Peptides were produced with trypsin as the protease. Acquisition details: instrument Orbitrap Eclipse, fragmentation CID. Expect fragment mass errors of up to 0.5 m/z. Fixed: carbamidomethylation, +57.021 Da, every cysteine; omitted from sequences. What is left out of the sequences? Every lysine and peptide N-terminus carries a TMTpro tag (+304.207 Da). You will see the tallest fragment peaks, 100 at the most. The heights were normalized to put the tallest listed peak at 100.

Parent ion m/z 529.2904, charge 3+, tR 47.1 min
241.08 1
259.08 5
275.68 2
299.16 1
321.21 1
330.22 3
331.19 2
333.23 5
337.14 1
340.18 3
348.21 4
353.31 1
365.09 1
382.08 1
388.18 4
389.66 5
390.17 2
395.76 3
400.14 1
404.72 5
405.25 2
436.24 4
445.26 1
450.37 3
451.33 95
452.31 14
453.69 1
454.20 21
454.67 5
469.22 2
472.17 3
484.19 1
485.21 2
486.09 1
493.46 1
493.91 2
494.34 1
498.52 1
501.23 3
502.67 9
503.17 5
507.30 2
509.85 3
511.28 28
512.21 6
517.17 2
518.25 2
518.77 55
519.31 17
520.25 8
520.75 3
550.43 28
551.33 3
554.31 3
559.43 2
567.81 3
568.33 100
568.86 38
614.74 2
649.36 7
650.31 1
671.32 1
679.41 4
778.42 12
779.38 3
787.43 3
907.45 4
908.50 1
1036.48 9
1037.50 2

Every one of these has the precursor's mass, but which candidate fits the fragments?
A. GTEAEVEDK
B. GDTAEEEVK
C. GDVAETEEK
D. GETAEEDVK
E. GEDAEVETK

Select B (GDTAEEEVK). Matched b and y ions by option: 2 for A, 11 for B, 2 for C, 5 for D and 1 for E.

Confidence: 99%
Explained peaks: 451.33 -> y1, 550.43 -> y2, 275.68 -> y2^2+, 679.41 -> y3, 404.72 -> y4^2+, 649.36 -> b4, 778.42 -> b5, 907.45 -> b6, 454.20 -> b6^2+, 1036.48 -> b7, 518.77 -> b7^2+, 568.33 -> b8^2+, 452.31 -> y1 isotope, 551.33 -> y2 isotope, 650.31 -> b4 isotope, 779.38 -> b5 isotope, 908.50 -> b6 isotope, 1037.50 -> b7 isotope